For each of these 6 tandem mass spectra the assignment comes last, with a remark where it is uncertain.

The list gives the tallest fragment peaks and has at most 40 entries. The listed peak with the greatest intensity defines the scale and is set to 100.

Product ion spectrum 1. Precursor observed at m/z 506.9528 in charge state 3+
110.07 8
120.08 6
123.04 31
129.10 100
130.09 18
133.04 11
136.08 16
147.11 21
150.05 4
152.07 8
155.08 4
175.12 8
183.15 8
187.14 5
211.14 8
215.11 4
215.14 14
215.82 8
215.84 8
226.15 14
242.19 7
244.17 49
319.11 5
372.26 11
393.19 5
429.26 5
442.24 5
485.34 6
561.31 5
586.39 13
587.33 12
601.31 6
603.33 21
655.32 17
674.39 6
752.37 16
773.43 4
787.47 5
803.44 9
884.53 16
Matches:
  YGRP[Oxidation]LLGC[Carbamidomethyl]TIKPK: 0.45
Annotation: 129.10 is y1-H2O, 244.17 is y2, 147.11 is y1, 603.33 is b5, 130.09 is y1-NH3, 136.08 is Y immonium, 226.15 is y2-H2O, 586.39 is y5, 133.04 is C(cam) immonium, 372.26 is y3, 803.44 is y7, 485.34 is y4, 319.11 is int GC[Carbamidomethyl]T, 773.43 is b7

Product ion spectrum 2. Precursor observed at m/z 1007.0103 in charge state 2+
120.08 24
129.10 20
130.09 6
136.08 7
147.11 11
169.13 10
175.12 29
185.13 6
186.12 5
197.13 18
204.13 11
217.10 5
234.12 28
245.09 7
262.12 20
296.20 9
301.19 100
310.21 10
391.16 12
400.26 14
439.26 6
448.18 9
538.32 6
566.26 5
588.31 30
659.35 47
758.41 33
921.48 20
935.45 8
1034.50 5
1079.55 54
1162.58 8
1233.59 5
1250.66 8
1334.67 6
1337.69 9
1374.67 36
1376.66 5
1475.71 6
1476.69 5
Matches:
  IAFSM[Oxidation]ITDAENSGFIVPGK: 0.90
Calculated monoisotopic mass: 2011.9925 Da
Mass error: +6.7 ppm
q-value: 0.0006
Annotation: 301.19 is y3, 120.08 is F immonium, 129.10 is y1-H2O, 400.26 is y4, 204.13 is y2, 147.11 is y1, 310.21 is int IVP, 130.09 is y1-NH3, 1334.67 is y13, 185.13 is b2, 186.12 is y2-H2O, 566.26 is b5

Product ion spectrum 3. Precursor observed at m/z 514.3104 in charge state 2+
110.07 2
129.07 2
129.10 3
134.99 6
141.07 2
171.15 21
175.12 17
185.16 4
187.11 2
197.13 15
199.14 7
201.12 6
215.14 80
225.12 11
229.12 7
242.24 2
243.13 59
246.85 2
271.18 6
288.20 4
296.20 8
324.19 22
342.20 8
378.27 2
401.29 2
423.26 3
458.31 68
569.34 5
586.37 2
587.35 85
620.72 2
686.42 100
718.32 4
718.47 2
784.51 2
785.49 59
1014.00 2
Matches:
  ELVVQ[Deamidated]GLLR: 0.99
Calculated monoisotopic mass: 1026.6073 Da
Mass error: -1.1 ppm
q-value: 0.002
Annotation: 686.42 is y6, 587.35 is y5, 215.14 is a2, 458.31 is y4, 243.13 is b2, 785.49 is y7, 324.19 is b3-H2O, 171.15 is int VV-CO, 175.12 is y1, 225.12 is b2-H2O, 342.20 is b3, 229.12 is int VQ[Deamidated], 199.14 is int VV, 271.18 is y2-NH3, 201.12 is int VQ[Deamidated]-CO, 288.20 is y2, 423.26 is b4-H2O, 401.29 is y3

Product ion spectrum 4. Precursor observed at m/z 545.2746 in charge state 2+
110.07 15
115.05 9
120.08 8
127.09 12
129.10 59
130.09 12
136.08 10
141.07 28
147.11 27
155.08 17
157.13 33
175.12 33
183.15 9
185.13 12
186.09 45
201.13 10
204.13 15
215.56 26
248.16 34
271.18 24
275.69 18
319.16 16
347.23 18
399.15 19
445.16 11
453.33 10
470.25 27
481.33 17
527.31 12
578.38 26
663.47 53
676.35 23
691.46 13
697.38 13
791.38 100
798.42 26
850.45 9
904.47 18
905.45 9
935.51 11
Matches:
  GGAIDDS[Formyl]VVTK: 0.85
Calculated monoisotopic mass: 1088.5350 Da
Mass error: -0.3 ppm
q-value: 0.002
Annotation: 791.38 is y7, 129.10 is y1-H2O, 186.09 is b3, 248.16 is y2, 147.11 is y1, 676.35 is y6, 904.47 is y8, 347.23 is y3, 130.09 is y1-NH3, 445.16 is int DDS[Formyl]V, 115.05 is b2

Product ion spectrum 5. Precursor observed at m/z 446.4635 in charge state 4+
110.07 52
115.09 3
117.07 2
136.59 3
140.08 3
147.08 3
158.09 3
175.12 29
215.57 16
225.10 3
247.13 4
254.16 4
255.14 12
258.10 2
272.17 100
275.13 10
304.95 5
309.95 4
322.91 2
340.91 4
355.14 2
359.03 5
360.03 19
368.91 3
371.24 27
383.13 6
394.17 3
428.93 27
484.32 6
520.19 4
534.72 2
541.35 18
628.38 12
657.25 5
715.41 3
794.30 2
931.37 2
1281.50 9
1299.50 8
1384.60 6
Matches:
  DENQLYIFADDSVPR with an M+1 precursor: 0.55
Annotation: 272.17 is y2, 175.12 is y1, 371.24 is y3, 255.14 is y2-NH3, 254.16 is y2-H2O, 136.59 is y2(2+), 158.09 is y1-NH3

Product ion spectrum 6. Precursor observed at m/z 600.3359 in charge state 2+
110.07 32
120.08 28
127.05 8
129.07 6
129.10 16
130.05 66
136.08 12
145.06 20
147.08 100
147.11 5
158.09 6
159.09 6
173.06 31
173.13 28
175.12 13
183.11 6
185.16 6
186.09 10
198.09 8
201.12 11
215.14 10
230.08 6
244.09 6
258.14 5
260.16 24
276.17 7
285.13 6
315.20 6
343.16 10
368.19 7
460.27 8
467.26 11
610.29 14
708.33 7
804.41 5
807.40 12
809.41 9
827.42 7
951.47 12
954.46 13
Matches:
  TVGAGVINN[Deamidated]IIQ: 0.40
  TVGAGVIN[Deamidated]NIIQ: 0.40
Annotation for the first candidate: 147.08 is y1, 130.05 is y1-NH3, 173.13 is a2, 260.16 is y2, 201.12 is b2, 467.26 is b6-H2O, 343.16 is int INN[Deamidated], 186.09 is int GAG, 809.41 is b9-H2O, 827.42 is b9, 368.19 is b5-H2O, 129.07 is y1-H2O, 230.08 is int NN[Deamidated], 183.11 is b2-H2O, 258.14 is b3

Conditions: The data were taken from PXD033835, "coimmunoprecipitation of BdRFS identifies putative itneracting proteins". The sample was sourced from Brachypodium distachyon. The proteins underwent trypsin digestion. The mass spectrometer used for acquisition was Q Exactive HF. Peaks come from MaxQuant's processed lists, in which most multiply charged fragments are given as 1+.